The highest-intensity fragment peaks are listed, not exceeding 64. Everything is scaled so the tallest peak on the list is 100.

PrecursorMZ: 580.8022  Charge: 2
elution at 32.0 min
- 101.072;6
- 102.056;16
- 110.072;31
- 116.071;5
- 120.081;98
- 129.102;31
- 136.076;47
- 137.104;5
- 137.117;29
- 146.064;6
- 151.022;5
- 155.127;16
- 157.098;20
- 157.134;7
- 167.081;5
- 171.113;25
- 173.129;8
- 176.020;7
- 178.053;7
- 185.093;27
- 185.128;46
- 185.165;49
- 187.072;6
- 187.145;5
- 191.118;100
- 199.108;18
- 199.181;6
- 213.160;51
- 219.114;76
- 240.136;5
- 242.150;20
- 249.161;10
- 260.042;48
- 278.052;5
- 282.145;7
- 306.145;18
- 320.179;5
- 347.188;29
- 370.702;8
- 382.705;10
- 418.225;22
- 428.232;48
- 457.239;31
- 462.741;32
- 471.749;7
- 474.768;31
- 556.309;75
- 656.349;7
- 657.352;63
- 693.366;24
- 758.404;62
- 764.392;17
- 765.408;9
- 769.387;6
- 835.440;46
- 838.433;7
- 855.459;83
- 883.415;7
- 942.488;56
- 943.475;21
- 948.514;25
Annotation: y1 at 185.128, y2 at 242.150, y4 at 457.239, y5 at 556.309, y6 at 657.352, y7 at 758.404, y8 at 855.459, y8 2+ at 428.232, y9 at 942.488, y9 2+ at 471.749, b2 at 219.114, b3 at 306.145, y6-H2O 2+ at 320.179, y7-H2O 2+ at 370.702, y8-NH3 at 838.433, y9-H2O 2+ at 462.741, a2 at 191.118, int(SP-CO) at 157.098, int(SP-H2O) at 167.081, int(PT-CO) at 171.113, int(SP) at 185.093, int(PT) at 199.108, immonium F at 120.081
Possible identities: {"AFSPTTVNTGR[+10.0083]": 0.99}
Elemental formula: C43[13C]6H79N11[15N]4O17
Monoisotopic mass: 1159.5861 Da
Precursor mass error: +3.2 ppm
Bond coverage: 8 of 10
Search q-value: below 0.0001
Protein match: Protein transport protein Sec61 subunit alpha isoform 1 (SEC61A1, P61619)
Location: 195-205

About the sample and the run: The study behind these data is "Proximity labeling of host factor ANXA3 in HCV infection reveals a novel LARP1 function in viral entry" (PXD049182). Recorded for this sample: organism: Homo sapiens; hepatitis C virus; strain: Huh7.5; material: cell lysate streptavidin pull-down; extract: biotinylated proteins, streptavidin enrichment, in-gel trypsin digest. Peptides were produced with trypsin as the protease. Fragmentation: HCD; instrument: Q Exactive.